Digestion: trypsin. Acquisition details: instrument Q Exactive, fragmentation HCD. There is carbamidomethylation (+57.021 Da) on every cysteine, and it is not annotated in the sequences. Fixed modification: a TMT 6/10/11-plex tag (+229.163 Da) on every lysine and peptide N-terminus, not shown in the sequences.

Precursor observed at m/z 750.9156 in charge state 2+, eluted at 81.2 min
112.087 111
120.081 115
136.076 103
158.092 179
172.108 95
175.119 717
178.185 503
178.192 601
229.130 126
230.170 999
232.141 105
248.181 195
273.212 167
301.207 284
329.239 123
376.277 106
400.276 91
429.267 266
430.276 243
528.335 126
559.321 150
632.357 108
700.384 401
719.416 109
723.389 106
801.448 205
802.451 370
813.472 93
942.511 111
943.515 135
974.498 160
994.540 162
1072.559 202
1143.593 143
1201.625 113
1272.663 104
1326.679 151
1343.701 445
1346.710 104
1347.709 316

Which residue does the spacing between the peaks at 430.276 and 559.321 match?
Measured gap 129.045 versus residue mass 129.043: a match to glutamate (E).

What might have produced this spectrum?
1) AQVGDLEEALAR - 99%

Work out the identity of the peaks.
175.119 y1, 430.276 y4, 559.321 y5, 801.448 y7, 1072.559 y10, 301.207 b1, 429.267 b2, 528.335 b3, 700.384 b5, 813.472 b6, 942.511 b7, 158.092 y1-NH3, 229.130 y2-NH3, 273.212 a1, 112.087 imm R-NH3, 230.170 tag ion

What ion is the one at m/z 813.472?
The signal at m/z 813.472 corresponds to b6, namely the first 6 residues (AQVGDL), charge 1+.

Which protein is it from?
Coiled-coil domain-containing protein 102A (CCDC102A, Q96A19), residues 380 to 391.

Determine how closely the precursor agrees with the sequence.
Using the theoretical m/z of 750.9146, one obtains an error of +1.3 ppm.

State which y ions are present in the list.
y1, y4, y5, y7 and y10.